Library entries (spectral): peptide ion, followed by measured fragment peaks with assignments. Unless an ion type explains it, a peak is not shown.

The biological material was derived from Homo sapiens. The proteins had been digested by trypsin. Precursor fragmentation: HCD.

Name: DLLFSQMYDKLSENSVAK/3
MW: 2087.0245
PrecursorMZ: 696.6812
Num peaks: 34
101.0717 12 immonium Q
102.0554 4 immonium E
104.0532 5 immonium M
120.0814 46 immonium F
129.1028 41 y1-H2O
130.0866 11 y1-NH3
136.0762 13 immonium Y
147.1134 15 y1
200.1396 5 y2-H2O
201.1238 100 a2
216.0975 20 internal SQ
218.1514 18 y2
229.1190 53 b2
233.1652 12 internal LF-CO
244.1305 4 internal DK
261.1586 4 internal LF
342.2027 13 b3
345.1580 3 internal FSQ-H2O
363.1684 3 internal FSQ
404.2525 3 y4
518.2881 3 y5
647.3478 5 y6
692.8370 4 y12²⁺
734.3699 18 y7
800.3953 11 y14²⁺
800.8956 12 y14²⁺ iso1
847.4494 10 y8
873.9248 20 y15²⁺
930.4674 9 y16²⁺
975.5400 5 y9
1090.5786 6 y10
1253.6365 12 y11
1384.6829 4 y12
1385.6945 4 y12 iso1
Certainty: confident, 99%

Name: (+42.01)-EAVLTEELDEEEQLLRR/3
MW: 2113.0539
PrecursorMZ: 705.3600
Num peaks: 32
143.1175 10 internal AV-CO
144.0652 5 a1
171.1119 5 internal AV
172.0599 28 b1
175.1187 6 y1
185.1640 2 internal VL-CO
213.1588 2 internal VL
215.1379 2 internal LT
243.0968 50 b2
314.1683 11 a3
342.1650 26 b3
455.2528 4 b4
472.2687 3 y7²⁺
536.7891 17 y8²⁺
594.3007 4 y9²⁺
642.3334 2 y10-NH3²⁺
650.8424 8 y10²⁺
685.4419 2 y5
715.3632 11 y11²⁺
770.8780 4 y12-H2O²⁺
779.8852 20 y12²⁺
814.4859 2 y6
821.4046 3 y13-H2O²⁺
830.4095 74 y13²⁺
877.9476 11 y14-H2O²⁺
886.9521 100 y14²⁺
926.5071 2 y7-NH3
927.9806 2 y15-NH3²⁺
936.4860 15 y15²⁺
972.0039 18 y16²⁺
1072.5635 2 y8
1170.5648 2 y9-NH3
Certainty: confident, 99%